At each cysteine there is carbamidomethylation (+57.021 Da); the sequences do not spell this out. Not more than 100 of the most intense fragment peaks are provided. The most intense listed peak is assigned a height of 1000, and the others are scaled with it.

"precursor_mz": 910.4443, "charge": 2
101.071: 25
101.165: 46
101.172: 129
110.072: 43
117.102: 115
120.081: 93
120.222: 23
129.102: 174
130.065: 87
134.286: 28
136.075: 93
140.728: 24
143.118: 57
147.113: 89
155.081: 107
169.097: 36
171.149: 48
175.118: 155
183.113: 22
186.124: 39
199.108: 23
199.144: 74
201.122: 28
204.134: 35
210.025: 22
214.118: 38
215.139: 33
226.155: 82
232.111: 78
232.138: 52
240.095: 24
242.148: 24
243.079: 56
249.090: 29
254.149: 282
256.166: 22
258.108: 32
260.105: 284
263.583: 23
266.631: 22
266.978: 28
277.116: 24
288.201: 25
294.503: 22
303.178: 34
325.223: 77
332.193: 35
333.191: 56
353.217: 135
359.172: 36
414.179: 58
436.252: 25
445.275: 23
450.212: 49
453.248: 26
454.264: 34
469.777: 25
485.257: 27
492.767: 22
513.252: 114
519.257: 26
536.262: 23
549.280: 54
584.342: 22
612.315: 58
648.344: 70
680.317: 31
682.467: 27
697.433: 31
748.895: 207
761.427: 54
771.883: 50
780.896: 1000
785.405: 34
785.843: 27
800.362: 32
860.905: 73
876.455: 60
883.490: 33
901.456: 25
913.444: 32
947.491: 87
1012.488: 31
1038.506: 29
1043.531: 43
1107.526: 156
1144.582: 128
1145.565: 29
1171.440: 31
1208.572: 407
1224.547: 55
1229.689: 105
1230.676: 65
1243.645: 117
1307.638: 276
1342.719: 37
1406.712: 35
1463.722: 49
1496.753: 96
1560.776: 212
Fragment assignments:
  175.12 y1 +R
  232.14 y2 +G
  303.18 y3 +A
  450.21 y4 +M[Oxidation]
  549.28 y5 +V
  648.34 y6 +V
  761.43 y7 +I
  876.46 y8 +D
  947.49 y9 +A
  1107.53 y10 +C
  1208.57 y11 +T
  1307.64 y12 +V
  1406.71 y13 +V
  1463.72 y14 +G
  1560.78 y15 +P
  780.90 y15^2+
  860.91 y16^2+ +C
  260.11 b2 +VC
  414.18 b4 +PG
  513.25 b5 +V
  612.32 b6 +V
  697.43 y7-64
  1043.53 y10-64
  1243.65 y12-64
  748.90 y15-64^2+
  771.88 y15-18^2+
  232.11 a2
  155.08 int(PG)
  171.15 int(VV-28)
  183.11 int(VT-18)
  199.14 int(VV)
  201.12 int(VT)
  254.15 int(PGV)
  256.17 int(GVV)
  353.22 int(PGVV)
  454.26 int(PGVVT)
Sequence: VCPGVVTCADIVVM[Oxidation]AGR (0.99)
Molecular formula: C75H130N22O24S3
Theoretical neutral mass: 1818.8790 Da
Bonds covered: 16 of 16
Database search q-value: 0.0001

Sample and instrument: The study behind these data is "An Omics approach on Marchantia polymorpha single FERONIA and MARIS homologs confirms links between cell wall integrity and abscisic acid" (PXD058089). Origin (species): Marchantia polymorpha. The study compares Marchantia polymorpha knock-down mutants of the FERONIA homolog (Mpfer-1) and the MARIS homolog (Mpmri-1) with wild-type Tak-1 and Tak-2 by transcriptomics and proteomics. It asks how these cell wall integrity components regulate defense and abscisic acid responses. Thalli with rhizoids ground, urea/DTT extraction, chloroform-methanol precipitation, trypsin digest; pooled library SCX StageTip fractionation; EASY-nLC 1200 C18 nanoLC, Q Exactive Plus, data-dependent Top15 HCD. Sample conditions: run type: fraction series; material: thallus with rhizoids; pooled conditions: Tak-1, Tak-2, Mpfer-1, Mpmri-1; extract: strong cation exchange fractionation; fraction: SCX fraction 7. Peptides were produced with trypsin as the protease. MS/MS on Q Exactive Plus, fragmentation by HCD.